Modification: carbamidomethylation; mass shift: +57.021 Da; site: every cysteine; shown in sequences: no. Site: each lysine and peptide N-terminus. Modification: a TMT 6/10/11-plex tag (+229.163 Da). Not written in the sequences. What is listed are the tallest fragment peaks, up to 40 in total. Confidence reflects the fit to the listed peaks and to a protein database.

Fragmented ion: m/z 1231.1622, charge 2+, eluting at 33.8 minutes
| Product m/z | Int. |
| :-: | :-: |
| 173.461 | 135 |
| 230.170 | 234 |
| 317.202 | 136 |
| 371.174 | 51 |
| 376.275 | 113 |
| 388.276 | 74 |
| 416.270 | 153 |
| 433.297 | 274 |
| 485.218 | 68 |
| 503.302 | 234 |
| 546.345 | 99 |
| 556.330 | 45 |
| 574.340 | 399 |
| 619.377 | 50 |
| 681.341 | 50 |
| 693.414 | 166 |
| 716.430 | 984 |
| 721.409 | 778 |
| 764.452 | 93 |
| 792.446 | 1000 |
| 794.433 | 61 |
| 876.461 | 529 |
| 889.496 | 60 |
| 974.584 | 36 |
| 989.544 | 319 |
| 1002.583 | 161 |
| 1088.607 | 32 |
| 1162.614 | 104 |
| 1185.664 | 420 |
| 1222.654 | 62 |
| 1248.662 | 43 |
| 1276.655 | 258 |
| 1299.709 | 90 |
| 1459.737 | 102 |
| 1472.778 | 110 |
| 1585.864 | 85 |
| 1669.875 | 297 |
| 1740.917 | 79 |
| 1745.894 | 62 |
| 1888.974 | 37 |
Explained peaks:
376.275 y(1)
433.297 y(2)
619.377 y(3)
716.430 y(4)
876.461 y(5)
989.544 y(6)
1088.607 y(7)
1185.664 y(8)
1299.709 y(9)
1459.737 y(10)
1669.875 y(12)
1740.917 y(13)
317.202 b(1)
416.270 b(2)
503.302 b(3)
574.340 b(4)
721.409 b(5)
792.446 b(6)
889.496 b(7)
1002.583 b(8)
1162.614 b(9)
1276.655 b(10)
1472.778 b(12)
1585.864 b(13)
1745.894 b(14)
556.330 b(4)-H2O
388.276 a(2)
546.345 a(4)
693.414 a(5)
764.452 a(6)
974.584 a(8)
1248.662 a(10)
1222.654 precursor-NH3²⁺
371.174 internal PIC
485.218 internal PICN
681.341 internal PICNPV
230.170 tag ion
Top candidate: SVSAFAPICNPVLCPWGK
Probability: 99%
Precursor error: +1.4 ppm
Cleavages seen: 17 of 17
Protein match: S-formylglutathione hydrolase (ESD, P10768)
Position in protein: 168-185
Taxon: Homo sapiens
Measured neutral mass: 2460.310 Da
Residues whose order the peaks leave open: none

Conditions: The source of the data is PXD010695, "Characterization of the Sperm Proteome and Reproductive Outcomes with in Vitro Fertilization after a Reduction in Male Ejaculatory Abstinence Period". Organism of origin: Homo sapiens. The sample: material: sperm from semen; clinical group: normal. The enzyme used for digestion was trypsin. Peptides were fragmented with HCD and the spectra were recorded on Orbitrap Fusion.